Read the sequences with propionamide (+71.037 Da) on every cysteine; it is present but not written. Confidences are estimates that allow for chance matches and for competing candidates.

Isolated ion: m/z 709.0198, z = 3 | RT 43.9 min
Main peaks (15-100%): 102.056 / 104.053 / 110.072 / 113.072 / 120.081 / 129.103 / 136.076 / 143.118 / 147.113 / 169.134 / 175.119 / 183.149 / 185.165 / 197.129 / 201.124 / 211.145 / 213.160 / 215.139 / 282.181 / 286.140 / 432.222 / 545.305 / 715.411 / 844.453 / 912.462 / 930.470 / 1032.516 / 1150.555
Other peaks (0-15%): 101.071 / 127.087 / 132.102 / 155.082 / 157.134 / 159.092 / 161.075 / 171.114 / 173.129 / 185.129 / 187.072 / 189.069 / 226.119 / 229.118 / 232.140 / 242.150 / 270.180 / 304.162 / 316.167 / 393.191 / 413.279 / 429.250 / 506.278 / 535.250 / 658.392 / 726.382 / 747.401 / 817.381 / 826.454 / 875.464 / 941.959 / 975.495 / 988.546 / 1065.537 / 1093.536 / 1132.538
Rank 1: EITRPEFGYGMEGLLQER
Assignment confidence: high
Alternative assignments: n/a
Modifications: none
Precursor mass error: +3.1 ppm
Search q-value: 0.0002
Peak labels: Q immonium at 101.071, a1 at 102.056, M immonium at 104.053, F immonium at 120.081, Y immonium at 136.076, internal-GL-CO at 143.118, internal-GM-CO at 161.075, internal-GL at 171.114, y1 at 175.119, internal-EG at 187.072, internal-GM at 189.069, a2 at 215.139, internal-LQ at 242.150, y2 at 304.162, y3 at 432.222, y4 at 545.305, y5 at 658.392, y6 at 715.411, b6 at 726.382, y7 at 844.453, b8-H2O at 912.462, b8 at 930.470, y16++ at 941.959, y8 at 975.495, y9 at 1032.516, a9 at 1065.537, b9 at 1093.536, b10-H2O at 1132.538, b10 at 1150.555

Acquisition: The proteins had been digested by trypsin. Analysis was carried out on Q Exactive.